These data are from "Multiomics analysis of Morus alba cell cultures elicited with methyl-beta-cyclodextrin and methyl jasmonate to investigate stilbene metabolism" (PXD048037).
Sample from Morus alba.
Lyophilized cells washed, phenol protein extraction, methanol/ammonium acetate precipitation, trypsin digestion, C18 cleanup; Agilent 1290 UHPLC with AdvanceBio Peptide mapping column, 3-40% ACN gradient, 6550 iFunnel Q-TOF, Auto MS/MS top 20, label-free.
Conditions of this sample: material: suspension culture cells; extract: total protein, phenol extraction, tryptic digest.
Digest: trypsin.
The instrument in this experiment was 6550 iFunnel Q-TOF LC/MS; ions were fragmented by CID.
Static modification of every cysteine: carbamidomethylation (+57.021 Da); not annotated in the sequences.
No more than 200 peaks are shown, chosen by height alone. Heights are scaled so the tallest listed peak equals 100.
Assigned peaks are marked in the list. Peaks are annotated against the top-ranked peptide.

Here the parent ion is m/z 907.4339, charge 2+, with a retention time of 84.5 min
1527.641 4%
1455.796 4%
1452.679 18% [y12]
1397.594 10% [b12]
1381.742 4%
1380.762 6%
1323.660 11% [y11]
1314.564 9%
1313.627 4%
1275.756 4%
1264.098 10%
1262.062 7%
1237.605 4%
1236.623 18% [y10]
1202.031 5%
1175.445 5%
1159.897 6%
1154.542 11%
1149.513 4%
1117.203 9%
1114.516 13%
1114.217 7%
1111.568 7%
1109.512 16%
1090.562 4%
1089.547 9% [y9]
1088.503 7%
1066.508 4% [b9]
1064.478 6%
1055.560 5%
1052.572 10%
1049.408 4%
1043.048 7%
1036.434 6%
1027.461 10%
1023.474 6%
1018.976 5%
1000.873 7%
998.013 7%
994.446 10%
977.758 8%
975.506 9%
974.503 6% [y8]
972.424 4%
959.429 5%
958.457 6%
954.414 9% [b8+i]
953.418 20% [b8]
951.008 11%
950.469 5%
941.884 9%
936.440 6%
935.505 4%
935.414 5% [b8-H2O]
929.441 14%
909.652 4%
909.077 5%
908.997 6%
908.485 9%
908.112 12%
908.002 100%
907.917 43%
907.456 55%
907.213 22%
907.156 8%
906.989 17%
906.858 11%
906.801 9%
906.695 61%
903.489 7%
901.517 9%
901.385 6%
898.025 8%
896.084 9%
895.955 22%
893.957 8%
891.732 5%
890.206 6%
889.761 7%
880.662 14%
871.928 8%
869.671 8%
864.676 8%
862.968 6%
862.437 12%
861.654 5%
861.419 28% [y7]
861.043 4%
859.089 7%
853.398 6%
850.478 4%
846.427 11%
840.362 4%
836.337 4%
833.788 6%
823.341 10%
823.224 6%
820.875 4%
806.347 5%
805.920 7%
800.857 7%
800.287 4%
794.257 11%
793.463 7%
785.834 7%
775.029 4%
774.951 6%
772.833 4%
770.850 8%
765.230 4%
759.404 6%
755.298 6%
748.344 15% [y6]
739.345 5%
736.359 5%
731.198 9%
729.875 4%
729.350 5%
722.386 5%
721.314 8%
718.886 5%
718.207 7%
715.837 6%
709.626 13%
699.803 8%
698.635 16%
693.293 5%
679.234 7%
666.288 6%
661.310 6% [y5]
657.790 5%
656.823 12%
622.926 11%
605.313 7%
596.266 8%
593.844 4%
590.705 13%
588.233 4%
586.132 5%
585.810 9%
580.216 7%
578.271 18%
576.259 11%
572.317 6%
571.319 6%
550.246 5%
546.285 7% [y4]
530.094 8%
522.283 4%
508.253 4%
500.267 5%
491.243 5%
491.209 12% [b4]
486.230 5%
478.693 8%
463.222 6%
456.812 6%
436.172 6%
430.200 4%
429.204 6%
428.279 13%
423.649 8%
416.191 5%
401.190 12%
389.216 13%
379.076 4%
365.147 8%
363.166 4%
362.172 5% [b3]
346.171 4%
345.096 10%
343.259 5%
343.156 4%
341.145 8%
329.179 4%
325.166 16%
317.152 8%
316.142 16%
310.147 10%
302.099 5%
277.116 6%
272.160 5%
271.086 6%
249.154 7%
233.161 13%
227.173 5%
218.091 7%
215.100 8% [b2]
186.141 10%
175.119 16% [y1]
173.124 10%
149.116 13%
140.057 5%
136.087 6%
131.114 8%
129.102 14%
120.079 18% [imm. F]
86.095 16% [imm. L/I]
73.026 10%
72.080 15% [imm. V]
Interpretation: VDFESFDILSDEEIR
Confidence: high
Molecular formula: C80H120N18O30; Calculated mass: 1812.8418 Da; Precursor mass error: +6.3 ppm; Share of listed intensity explained: 14%; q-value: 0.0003; Protein: Monothiol glutaredoxin-S17 (L484_014530, W9S710)